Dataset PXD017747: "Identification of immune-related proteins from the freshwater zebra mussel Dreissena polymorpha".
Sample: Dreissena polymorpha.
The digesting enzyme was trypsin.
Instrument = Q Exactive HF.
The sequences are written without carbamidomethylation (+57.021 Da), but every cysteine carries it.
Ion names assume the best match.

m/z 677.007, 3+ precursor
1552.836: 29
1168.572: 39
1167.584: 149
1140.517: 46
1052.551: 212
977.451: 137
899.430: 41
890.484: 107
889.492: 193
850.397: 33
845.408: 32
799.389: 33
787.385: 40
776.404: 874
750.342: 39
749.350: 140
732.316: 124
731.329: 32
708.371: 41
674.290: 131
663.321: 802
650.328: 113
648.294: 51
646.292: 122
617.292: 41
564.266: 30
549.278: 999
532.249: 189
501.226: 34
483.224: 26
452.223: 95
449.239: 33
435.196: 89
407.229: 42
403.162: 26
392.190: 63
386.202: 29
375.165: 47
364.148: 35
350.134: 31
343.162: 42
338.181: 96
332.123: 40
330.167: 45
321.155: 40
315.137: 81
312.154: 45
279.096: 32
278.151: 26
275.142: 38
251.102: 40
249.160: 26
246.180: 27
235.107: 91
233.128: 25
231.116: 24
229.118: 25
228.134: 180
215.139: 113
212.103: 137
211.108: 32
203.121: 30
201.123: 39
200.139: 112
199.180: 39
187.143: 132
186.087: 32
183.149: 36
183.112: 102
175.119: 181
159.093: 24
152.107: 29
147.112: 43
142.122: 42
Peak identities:
| m/z | ion |
|---|---|
| 175.119 | y1+ |
| 186.087 | int AN |
| 187.143 | a2+ |
| 200.139 | int NI-CO |
| 201.123 | int ID-CO |
| 212.103 | int NP |
| 215.139 | b2+ |
| 228.134 | int NI |
| 229.118 | int ID |
| 235.107 | int FS |
| 251.102 | int DY-CO |
| 275.142 | y4++ |
| 279.096 | int DY |
| 312.154 | b3-H2O+ |
| 321.155 | y2-NH3+ |
| 330.167 | b3+ |
| 332.123 | int DFS-H2O |
| 338.181 | y2+ |
| 343.162 | int NID |
| 350.134 | int DFS |
| 364.148 | int TDF |
| 375.165 | int PNY |
| 386.202 | int SANI |
| 435.196 | y3-NH3+ |
| 452.223 | y3+ |
| 532.249 | y4-NH3+ |
| 549.278 | y4+ |
| 564.266 | b5+ |
| 617.292 | b6-H2O+ |
| 646.292 | y5-NH3+ |
| 663.321 | y5+ |
| 731.329 | b7-H2O+ |
| 732.316 | b7-NH3+ |
| 749.350 | b7+ |
| 776.404 | y6+ |
| 845.408 | b8-NH3+ |
| 889.492 | y7+ |
| 899.430 | y15-NH3++ |
| 977.451 | b9+ |
| 1052.551 | y8+ |
| 1140.517 | b10+ |
| 1167.584 | y9+ |
Peptide: LTDFSANIDYILNPNYR
Match probability: 99%
Chemical formula: C92H137N23O29; Organism: Dreissena polymorpha; Measured neutral mass: 2027.999 Da; Residues whose order the peaks leave open: L1-T2, F4-S5, A6-N7